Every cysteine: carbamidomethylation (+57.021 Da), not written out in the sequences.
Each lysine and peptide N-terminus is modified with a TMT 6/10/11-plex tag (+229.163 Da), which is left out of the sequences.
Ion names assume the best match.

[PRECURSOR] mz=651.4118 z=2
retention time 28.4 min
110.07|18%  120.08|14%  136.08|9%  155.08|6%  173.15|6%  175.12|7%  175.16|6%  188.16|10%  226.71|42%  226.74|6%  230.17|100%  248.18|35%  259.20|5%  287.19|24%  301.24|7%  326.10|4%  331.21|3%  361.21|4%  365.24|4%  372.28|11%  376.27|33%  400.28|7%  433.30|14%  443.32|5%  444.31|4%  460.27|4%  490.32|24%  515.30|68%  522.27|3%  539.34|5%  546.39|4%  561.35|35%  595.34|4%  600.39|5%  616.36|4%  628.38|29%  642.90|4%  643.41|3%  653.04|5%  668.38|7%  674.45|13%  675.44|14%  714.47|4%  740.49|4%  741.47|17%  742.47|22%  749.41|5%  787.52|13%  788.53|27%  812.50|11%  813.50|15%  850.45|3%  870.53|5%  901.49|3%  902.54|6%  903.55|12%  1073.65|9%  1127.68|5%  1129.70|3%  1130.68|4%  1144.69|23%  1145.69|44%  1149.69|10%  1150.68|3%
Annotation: 376.27 [y1 +K], 433.30 [y2 +G], 490.32 [y3 +G], 561.35 [y4 +A], 674.45 [y5 +I], 787.52 [y6 +L], 902.54 [y7 +D], 287.19 [b1 +G], 400.28 [b2 +I], 515.30 [b3 +D], 628.38 [b4 +L], 741.47 [b5 +I], 812.50 [b6 +A], 259.20 [a1], 372.28 [a2], 600.39 [a4], 642.90 [precursor-NH3(2+)], 230.17 [intact tag], 643.41 [precursor-NH3(2+) 13C]
Ranked matches:
  GIDLIAGGK (0.99)
Molecular formula: C53[13C]8H106N12[15N]2O16 | Error: -2.3 ppm | Matched intensity: 49% | Cleavages seen: 8 of 8

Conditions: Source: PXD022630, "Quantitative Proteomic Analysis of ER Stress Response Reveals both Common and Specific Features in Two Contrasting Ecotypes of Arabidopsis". The sample under study is from Arabidopsis thaliana. For digestion, trypsin was used. Mass spectrometer Q Exactive, fragmentation HCD.